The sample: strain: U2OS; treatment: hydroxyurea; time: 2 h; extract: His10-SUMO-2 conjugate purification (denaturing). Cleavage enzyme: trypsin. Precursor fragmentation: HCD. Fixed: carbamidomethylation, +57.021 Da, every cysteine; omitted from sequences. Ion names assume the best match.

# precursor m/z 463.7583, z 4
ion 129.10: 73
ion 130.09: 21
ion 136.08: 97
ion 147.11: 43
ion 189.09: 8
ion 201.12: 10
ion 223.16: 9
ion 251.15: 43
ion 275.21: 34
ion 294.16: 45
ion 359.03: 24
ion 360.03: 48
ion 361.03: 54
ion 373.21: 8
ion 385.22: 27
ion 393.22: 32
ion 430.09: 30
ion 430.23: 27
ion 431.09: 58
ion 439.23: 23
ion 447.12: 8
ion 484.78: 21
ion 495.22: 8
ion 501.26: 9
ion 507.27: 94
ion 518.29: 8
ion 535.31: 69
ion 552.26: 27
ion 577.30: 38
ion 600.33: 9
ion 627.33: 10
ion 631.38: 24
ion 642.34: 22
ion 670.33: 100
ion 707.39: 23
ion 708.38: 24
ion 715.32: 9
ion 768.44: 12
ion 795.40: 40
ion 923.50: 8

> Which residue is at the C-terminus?
Lysine, symbol K.

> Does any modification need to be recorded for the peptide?
Yes. The peptide carries the following: carbamylation on the N-terminus.

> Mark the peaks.
y1 (147.11), y2 (275.21), y4 (518.29), y5 (631.38), y6 (768.44), y8++ (484.78), y9++ (535.31), b2 (294.16), b3 (393.22), b4 (507.27), b5 (670.33), y1-NH3 (130.09), y3-NH3 (373.21), a1 (129.10), a5 (642.34), int TS (189.09), int SL (201.12), int LH-CO (223.16), int LH (251.15), int TSLH (439.23), immonium Y (136.08)

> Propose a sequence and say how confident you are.
[+43.0058]-LHVNYLTSLHLQDKK (very strong, 99%)

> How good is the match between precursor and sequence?
The error is +2.1 ppm relative to the theoretical m/z of 463.7573.